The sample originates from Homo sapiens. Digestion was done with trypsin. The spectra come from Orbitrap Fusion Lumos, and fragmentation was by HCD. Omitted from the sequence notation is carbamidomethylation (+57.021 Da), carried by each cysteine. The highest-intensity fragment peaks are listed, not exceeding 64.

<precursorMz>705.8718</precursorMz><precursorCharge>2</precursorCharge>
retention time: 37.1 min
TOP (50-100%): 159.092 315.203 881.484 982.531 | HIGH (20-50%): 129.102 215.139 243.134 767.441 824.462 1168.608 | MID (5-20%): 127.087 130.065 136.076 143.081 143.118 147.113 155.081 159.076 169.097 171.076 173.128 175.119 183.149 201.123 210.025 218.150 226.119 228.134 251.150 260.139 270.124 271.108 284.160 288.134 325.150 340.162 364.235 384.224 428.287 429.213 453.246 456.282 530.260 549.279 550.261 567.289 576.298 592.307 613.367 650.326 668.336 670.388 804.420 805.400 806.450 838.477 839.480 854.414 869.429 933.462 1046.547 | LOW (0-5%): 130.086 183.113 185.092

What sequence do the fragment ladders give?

With m/z 705.8718 and charge 2+, the precursor has a neutral mass of 1409.729 Da.

Beginning at water plus a proton (19.018), read the y ions from the C-terminus:
y1 147.113: +128.095 = K
y2 218.150: +71.037 = A
y3 315.203: +97.053 = P
y4 428.287: +113.084 = L/I
y6 613.367: +185.080 = a gap (could be A + N, or G + Q, in either order)
y7 670.388: +57.021 = G
y8 767.441: +97.053 = P
y9 824.462: +57.021 = G
y10 881.484: +57.022 = G
y11 982.531: +101.047 = T
y12 1168.608: +186.077 = W
Interval from the last y ion to the full peptide (MH+): 242.13 = a gap (could be E + L/I, or K + N, in either order)

Stepping through the b ions from the N-terminus, beginning from a proton (1.007):
b2 243.134: +242.127 = a gap (could be E + L/I, or K + N, in either order)
b3 429.213: +186.079 = W
b4 530.260: +101.047 = T

Putting the steps together: [242.127 Da]WTGGPG[185.080 Da]LPAK. This is not a full sequence. L is written for L/I.

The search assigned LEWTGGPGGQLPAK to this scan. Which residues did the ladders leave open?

242.127: LE, 242.127 by calculation
185.080: GQ, 185.080 by calculation
Calculated mass 1409.730 Da; observed 1409.729 Da.

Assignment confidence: confident, 99%
Labelled peaks:
ion	m/z
y10	881.484
W immonium	159.092
y11	982.531
y3	315.203
y8	767.441
a2	215.139
y9	824.462
b2	243.134
y12	1168.608
y1-H2O	129.102
y4	428.287
int(WT)	288.134
y1	147.113
b3	429.213
y8++	384.224
int(WT-CO)	260.139
int(PGGQ)	340.162
b4	530.260
y2	218.150
y2-NH3	201.123
int(GP)	155.081
y7	670.388
y6	613.367
int(PGGQL)	453.246
int(PA)	169.097
int(TG)	159.076
int(GP-CO)	127.087
y12-NH3++	576.298
int(WT-H2O)	270.124
y1-NH3	130.086